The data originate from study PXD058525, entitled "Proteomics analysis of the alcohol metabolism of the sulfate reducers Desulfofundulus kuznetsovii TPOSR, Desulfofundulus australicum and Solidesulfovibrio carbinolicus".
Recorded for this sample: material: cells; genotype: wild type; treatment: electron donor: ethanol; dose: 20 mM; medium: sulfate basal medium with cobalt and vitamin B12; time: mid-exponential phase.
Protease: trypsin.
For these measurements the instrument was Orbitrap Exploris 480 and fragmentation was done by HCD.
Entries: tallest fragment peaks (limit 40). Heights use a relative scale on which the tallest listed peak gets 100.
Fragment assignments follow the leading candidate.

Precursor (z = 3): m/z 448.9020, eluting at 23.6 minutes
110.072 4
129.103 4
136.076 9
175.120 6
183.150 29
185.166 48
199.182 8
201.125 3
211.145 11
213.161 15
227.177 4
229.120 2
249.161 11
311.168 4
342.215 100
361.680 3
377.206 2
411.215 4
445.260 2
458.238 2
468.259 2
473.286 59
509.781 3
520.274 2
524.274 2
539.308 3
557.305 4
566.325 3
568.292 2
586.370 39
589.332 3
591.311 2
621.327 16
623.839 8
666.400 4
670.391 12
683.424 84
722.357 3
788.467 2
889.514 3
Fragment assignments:
ion	m/z
y1	175.120
y4	520.274
y5	591.311
y6	722.357
y6(2+)	361.680
y7(2+)	411.215
b5	524.274
imm(H)	110.072
Possible peptides: {"[Gln->pyro-Glu]-QADLIVMAHHAR": "90%"}
Mods: cyclisation to pyroglutamate on the N-terminus
Mass error: +5.4 ppm
Intensity explained: 5%
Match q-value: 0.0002
Precursor neutral mass: 1343.684 Da
Order taken from the database: Q1-I5, H9-A11